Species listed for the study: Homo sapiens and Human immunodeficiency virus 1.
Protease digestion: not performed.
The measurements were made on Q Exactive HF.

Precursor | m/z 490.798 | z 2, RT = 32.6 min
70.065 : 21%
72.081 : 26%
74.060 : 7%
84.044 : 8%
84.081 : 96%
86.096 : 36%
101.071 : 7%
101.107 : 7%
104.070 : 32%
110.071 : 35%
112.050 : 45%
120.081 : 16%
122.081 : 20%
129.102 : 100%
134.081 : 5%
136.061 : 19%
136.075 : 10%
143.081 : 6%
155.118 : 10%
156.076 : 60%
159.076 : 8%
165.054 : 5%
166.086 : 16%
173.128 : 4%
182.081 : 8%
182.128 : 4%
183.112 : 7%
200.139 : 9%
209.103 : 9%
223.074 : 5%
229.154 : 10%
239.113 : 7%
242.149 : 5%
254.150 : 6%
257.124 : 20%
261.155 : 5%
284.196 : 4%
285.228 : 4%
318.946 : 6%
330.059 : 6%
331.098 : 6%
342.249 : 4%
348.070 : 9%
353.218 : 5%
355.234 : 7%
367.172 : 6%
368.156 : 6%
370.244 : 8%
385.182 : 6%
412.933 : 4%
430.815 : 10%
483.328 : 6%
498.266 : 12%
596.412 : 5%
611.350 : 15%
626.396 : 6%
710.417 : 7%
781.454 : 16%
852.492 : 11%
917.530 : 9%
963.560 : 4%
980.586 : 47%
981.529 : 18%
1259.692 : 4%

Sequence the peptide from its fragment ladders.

Precursor m/z 490.798, charge 2+, neutral mass 979.581 Da.

Start at 19.018 (water plus a proton) and follow the y series from the C-terminus:
y1 156.076: +137.058 = H
y2 257.124: +101.048 = T
y3 385.182: +128.058 = Q
y4 498.266: +113.084 = L/I
y5 611.350: +113.084 = L/I
y6 710.417: +99.067 = V
y7 781.454: +71.037 = A
y8 852.492: +71.038 = A
MH+ exceeds the last y ion by 128.10, corresponding to K

b ladder (N-terminus first), start = proton (1.007):
b2 200.139: +199.132 = a gap, perhaps A + K
b4 370.244: +170.105 = a gap, perhaps A + V, or G + L/I
b5 483.328: +113.084 = L/I
b6 596.412: +113.084 = L/I
Last b -> MH+ - H2O (whole peptide): 366.17 = residues left unassigned

For the matched peptide, KAAVIIQTH, the calculated mass is 979.581 Da. The steps do not tell L from I, so the letters chosen there are not shown by the ladders.

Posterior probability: 99%
Identified fragments:
ion	m/z
y1	156.076
y2	257.124
y3	385.182
y4	498.266
y5	611.350
y6	710.417
y7	781.454
y8	852.492
b2	200.139
b4	370.244
b5	483.328
b6	596.412
y2-H2O	239.113
y3-H2O	367.172
y3-NH3	368.156
b2-H2O	182.128
b2-NH3	183.112
b3-NH3	254.150
b4-NH3	353.218
a1	101.107
a4	342.249
p	980.586
int AAV	242.149
int AVI	284.196
int IIQ	355.234
immonium V	72.081
immonium T	74.060
immonium Q-NH3	84.044
immonium K-NH3	84.081
immonium L/I	86.096
immonium Q	101.071
immonium H	110.071